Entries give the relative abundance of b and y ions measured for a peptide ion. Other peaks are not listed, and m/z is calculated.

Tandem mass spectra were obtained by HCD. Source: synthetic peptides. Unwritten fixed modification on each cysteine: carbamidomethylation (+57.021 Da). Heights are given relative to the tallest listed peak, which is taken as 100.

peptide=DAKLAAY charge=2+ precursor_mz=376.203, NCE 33
182.081 100 y1
187.071 7 b2
253.118 11 y2
315.166 9 b3
428.250 16 b4
499.287 27 b5
565.334 7 y5
570.325 11 b6

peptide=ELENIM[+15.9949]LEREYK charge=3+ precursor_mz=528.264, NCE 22
147.113 1 y1
243.134 6 b2
298.164 2 y4^2
310.176 7 y2
362.685 5 y5^2
419.227 15 y6^2
492.745 73 y7^2
549.287 45 y8^2
606.308 100 y9^2
670.829 97 y10^2
727.371 5 y11^2

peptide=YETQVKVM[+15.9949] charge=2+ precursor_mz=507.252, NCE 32
166.053 35 y1
265.122 100 y2
293.113 44 b2
361.199 3 y6^2
393.217 32 y3
394.161 5 b3
492.285 34 y4
522.219 2 b4
620.344 10 y5
721.391 45 y6
749.383 1 b6
848.451 4 b7
850.434 9 y7

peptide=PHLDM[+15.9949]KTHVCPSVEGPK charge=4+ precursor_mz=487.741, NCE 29
147.113 25 y1
235.119 38 b2
244.166 44 y2
301.187 38 y3
357.195 25 y7^2
412.527 25 b10^3
430.230 44 y4
437.210 12 y8^2
463.230 56 b4
473.888 12 b12^3
488.737 25 b8^2
495.911 44 y13^3
529.298 31 y5
538.271 25 b9^2
571.948 6 y15^3
605.798 12 y11^2
616.330 19 y6
617.634 31 y16^3
618.287 44 b10^2
710.329 19 b12^2
713.383 100 y7
873.413 12 y8

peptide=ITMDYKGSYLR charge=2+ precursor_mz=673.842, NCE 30
175.119 27 y1
215.139 38 b2
288.203 5 y2
362.211 5 y6^2
443.743 22 y7^2
451.266 5 y3
461.206 16 b4
501.256 16 y8^2
538.298 5 y4
566.776 65 y9^2
595.320 86 y5
617.300 100 y10^2
723.415 49 y6
886.478 43 y7
1001.505 46 y8
1132.546 41 y9
1233.593 11 y10

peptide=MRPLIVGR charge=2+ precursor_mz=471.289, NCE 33
175.119 22 y1
232.140 4 y2
288.149 37 b2
327.719 17 y6^2
331.209 6 y3
405.769 7 y7^2
444.293 11 y4
498.286 6 b4
557.377 7 y5
611.370 13 b5
654.430 100 y6
710.438 7 b6
767.460 8 b7

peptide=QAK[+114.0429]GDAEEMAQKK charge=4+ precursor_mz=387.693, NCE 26
147.113 13 y1
200.103 15 b2
237.655 6 y4^2
275.208 17 y2
303.176 28 y5^2
312.160 8 y8^3
350.503 4 y9^3
367.697 37 y6^2
403.266 16 y3
432.218 45 y7^2
450.222 19 y11^3
467.737 100 y8^2
472.209 3 b8^2
473.901 11 y12^3
474.303 59 y4
525.250 28 y9^2
553.761 52 y10^2
605.344 53 y5
734.387 49 y6
863.429 10 y7
934.466 3 y8
1106.515 2 y10

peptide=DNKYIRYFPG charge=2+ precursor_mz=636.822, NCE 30
173.092 100 y2
230.077 8 b2
320.160 5 y3
358.172 3 b3
395.714 3 b6^2
477.246 3 b7^2
521.235 10 b4
522.287 17 y8^2
550.780 12 b8^2
579.309 15 y9^2
599.306 4 b9^2
634.320 2 b5
639.325 12 y5
752.409 31 y6
790.421 6 b6
915.472 58 y7
953.484 6 b7
1043.567 7 y8
1100.552 33 b8

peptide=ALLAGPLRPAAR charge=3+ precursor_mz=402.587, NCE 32
175.119 11 y1
185.128 19 b2
298.213 2 b3
390.746 4 y7^2
414.246 11 y4
419.256 29 y8^2
454.775 65 y9^2
511.317 100 y10^2
567.859 4 y11^2

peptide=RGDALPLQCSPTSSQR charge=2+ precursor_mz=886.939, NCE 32
175.119 38 y1
214.130 6 b2
303.178 6 y2
329.157 100 b3
390.210 5 y3
400.194 21 b4
426.240 3 b8^2
477.242 6 y4
513.278 54 b5
578.289 3 y5
630.804 8 y11^2
675.342 14 y6
687.346 2 y12^2
723.415 14 b7
762.374 10 y7
851.473 19 b8
922.405 10 y8
1011.504 12 b9
1050.463 14 y9
1098.536 21 b10
1163.547 5 y10
1260.600 59 y11
1296.636 7 b12
1373.684 11 y12
1383.669 6 b13
1444.721 76 y13
1470.701 5 b14
1598.759 15 b15
1616.770 17 y15